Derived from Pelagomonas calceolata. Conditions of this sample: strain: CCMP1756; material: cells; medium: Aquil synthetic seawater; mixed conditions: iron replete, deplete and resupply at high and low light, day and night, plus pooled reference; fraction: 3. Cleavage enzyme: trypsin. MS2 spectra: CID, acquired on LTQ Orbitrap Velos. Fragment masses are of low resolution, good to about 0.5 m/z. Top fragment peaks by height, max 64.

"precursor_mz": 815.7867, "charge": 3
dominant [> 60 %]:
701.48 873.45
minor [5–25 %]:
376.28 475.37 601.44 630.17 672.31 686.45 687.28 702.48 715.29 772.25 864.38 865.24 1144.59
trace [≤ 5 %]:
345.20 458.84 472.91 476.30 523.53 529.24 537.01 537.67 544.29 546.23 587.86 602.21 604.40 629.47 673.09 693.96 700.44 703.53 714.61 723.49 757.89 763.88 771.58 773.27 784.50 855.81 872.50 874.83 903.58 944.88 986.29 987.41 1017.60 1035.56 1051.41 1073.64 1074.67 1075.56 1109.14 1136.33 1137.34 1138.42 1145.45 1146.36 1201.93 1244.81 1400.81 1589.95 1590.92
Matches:
* (tmt)-DLK(tmt)EEQGLGNSDPEVK(tmt)	high
Modified residues: a TMT 6/10/11-plex tag on the N-terminus, a TMT 6/10/11-plex tag on K3 and a TMT 6/10/11-plex tag on K16
Chemical formula: C97[13C]12H180N23[15N]3O36
Calculated mass: 2444.3367 Da
Cleavages seen: 10 of 15
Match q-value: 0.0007
Protein: WHEP-TRS domain-containing protein (PECAL_3P10400, A0A8J2SPC8)
Organism: Pelagomonas calceolata
Order not fixed by the main ion series: L2-E4, E5-Q6, S11-D12, P13-E14
Fragment ions:
  345.20 b(1)
  376.28 y(1)
  472.91 b(4)^2+
  475.37 y(2)
  476.30 y(2) isotope
  601.44 b(6)^2+
  630.17 b(7)^2+
  686.45 b(8)^2+
  701.48 y(4)
  702.48 y(4) isotope
  715.29 b(9)^2+
  772.25 b(10)^2+
  864.38 b(12)-H2O^2+ or b(12)-NH3^2+
  873.45 b(12)^2+
  903.58 y(6)
  1035.56 b(15)^2+
  1051.41 y(15)^2+
  1074.67 y(8)
  1075.56 y(8) isotope